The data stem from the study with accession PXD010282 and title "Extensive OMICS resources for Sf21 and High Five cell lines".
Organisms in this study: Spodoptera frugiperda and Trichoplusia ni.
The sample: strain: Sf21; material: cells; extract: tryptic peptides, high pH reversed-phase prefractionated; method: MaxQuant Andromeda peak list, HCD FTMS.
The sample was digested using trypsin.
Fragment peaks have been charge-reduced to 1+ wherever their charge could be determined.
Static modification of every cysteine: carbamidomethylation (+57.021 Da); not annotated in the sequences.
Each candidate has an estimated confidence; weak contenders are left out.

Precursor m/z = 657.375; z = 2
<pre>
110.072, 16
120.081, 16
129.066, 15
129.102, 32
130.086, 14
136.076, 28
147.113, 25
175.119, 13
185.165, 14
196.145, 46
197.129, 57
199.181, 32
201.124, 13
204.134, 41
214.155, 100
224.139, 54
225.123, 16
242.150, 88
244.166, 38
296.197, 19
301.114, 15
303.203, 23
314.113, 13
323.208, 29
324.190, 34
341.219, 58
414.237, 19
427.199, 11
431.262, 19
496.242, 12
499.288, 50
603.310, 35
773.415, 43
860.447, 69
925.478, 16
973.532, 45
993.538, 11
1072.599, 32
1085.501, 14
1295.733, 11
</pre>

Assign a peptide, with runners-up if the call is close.
QLVLSGLGDQVGK, very high

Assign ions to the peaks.
129.102 y1-H2O | 130.086 y1-NH3 | 147.113 y1 | 201.124 internal-LS | 204.134 y2 | 214.155 a2 | 224.139 b2-H2O | 225.123 b2-NH3 | 242.150 b2 | 301.114 internal-GDQ | 303.203 y3 | 323.208 b3-H2O | 324.190 b3-NH3 | 341.219 b3 | 414.237 y4-NH3 | 431.262 y4 | 603.310 y6 | 773.415 y8 | 860.447 y9 | 973.532 y10 | 993.538 b10-H2O | 1072.599 y11